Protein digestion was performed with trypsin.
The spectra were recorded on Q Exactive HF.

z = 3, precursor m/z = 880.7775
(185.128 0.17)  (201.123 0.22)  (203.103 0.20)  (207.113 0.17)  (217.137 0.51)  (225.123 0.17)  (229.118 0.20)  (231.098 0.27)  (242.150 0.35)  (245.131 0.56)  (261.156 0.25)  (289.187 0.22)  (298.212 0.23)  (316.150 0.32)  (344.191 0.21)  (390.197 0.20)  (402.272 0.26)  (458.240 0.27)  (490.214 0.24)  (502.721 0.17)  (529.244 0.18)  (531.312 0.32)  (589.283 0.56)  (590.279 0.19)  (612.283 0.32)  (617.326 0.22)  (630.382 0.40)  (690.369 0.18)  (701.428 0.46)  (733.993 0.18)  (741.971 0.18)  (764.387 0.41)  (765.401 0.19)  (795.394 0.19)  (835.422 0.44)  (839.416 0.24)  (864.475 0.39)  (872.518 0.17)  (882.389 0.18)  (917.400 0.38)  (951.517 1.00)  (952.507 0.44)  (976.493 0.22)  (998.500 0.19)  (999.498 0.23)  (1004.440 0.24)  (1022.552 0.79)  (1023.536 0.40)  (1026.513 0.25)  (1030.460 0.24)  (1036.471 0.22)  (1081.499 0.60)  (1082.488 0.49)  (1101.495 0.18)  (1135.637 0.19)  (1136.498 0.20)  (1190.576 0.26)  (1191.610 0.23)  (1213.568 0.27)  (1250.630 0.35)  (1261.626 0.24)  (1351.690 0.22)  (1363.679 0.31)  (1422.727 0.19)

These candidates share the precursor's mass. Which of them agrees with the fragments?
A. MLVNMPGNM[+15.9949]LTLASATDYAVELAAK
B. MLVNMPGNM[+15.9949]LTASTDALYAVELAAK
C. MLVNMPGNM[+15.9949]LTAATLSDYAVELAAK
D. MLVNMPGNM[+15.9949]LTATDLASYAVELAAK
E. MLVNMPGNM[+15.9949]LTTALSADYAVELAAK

MLVNMPGNM[+15.9949]LTATDLASYAVELAAK, labeled D.

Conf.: 99%
Fragment assignments:
m/z 201.123: y2-NH3
m/z 217.137: a2
m/z 245.131: b2
m/z 289.187: y3
m/z 402.272: y4
m/z 458.240: b4
m/z 529.244: internal PGNM[+15.9949]L
m/z 531.312: y5
m/z 589.283: b5
m/z 617.326: y12-NH3^2
m/z 630.382: y6
m/z 701.428: y7
m/z 864.475: y8
m/z 951.517: y9
m/z 1004.440: b9
m/z 1022.552: y10
m/z 1026.513: y20^2
m/z 1135.637: y11
m/z 1351.690: y13
m/z 1422.727: y14